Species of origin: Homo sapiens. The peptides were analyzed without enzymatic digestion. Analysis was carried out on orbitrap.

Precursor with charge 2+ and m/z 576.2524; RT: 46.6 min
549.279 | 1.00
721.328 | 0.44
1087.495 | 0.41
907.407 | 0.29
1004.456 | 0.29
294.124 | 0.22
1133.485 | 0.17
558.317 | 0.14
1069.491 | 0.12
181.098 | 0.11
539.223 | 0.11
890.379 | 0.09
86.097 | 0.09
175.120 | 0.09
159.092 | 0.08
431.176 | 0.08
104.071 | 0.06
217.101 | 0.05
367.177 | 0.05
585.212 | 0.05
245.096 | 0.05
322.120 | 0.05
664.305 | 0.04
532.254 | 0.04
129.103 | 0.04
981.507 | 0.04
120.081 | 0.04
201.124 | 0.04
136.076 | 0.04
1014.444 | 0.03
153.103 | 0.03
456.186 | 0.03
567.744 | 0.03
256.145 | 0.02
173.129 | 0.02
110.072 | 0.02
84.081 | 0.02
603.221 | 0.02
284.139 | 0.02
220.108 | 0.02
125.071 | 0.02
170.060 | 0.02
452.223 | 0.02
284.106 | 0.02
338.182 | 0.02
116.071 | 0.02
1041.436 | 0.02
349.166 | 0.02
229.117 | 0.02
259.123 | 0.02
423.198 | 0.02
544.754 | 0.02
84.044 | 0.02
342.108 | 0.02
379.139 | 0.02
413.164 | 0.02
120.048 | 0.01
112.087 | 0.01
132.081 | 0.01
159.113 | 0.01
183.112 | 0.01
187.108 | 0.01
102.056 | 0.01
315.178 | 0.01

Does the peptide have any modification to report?
Yes. Mods: oxidation on M1.

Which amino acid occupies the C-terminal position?
Arginine, R.

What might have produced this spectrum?
  M(ox)PWGDPNYR (prob. 99%)

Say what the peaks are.
- y1, 175.120
- y2, 338.182
- y3, 452.223
- y4, 549.279
- y5, 664.305
- y6, 721.328
- y7, 907.407
- y8, 1004.456
- b2, 245.096
- b3, 431.176
- b5, 603.221
- y4-NH3, 532.254
- y7-NH3, 890.379
- b2-CH4SO, 181.098
- b3-CH4SO, 367.177
- b3-H2O, 413.164
- b5-CH4SO, 539.223
- b5-H2O, 585.212
- a1, 120.048
- a2, 217.101
- parent-NH3++, 567.744
- internal PW-CO, 256.145
- internal PW, 284.139
- internal PWGD, 456.186
- Imm-R-NH3, 112.087
- Imm-Y, 136.076
- Imm-W, 159.092